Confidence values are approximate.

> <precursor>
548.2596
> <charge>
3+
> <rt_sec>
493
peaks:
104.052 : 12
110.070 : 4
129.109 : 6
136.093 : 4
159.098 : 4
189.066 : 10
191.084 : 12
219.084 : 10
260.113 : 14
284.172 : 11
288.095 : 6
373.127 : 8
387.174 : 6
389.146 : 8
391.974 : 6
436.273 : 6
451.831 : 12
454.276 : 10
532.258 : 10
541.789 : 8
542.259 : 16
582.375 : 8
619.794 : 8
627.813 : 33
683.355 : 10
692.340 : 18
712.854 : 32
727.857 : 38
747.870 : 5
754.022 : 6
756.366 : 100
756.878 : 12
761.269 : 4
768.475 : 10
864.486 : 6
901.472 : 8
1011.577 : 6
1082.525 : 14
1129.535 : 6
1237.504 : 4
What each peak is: 284.172: y2, 454.276: y4, 582.375: y5, 541.789: y9++, 627.813: y11++, 692.340: y12++, 727.857: y13++, 756.366: y14++, 189.066: b2, 389.146: b4, 761.269: b8, 542.259: parent-H2O+++, 104.052: imm M, 110.070: imm H
Rank 1: MGAEGDAENWKAVHK (prob. 0.99)
Mods: none; Elemental formula: C70H107N21O23S; Bond coverage: 9 of 14; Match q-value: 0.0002; Observed mass: 1641.757 Da; Order taken from the database: G5-D6, A7-E8, N9-W10, A12-V13, H14-K15

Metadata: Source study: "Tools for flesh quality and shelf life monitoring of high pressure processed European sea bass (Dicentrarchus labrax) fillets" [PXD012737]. The sample was taken from Dicentrarchus labrax. Experimental condition: run type: pooled QC. Protease: trypsin. Measured on TripleTOF 5600.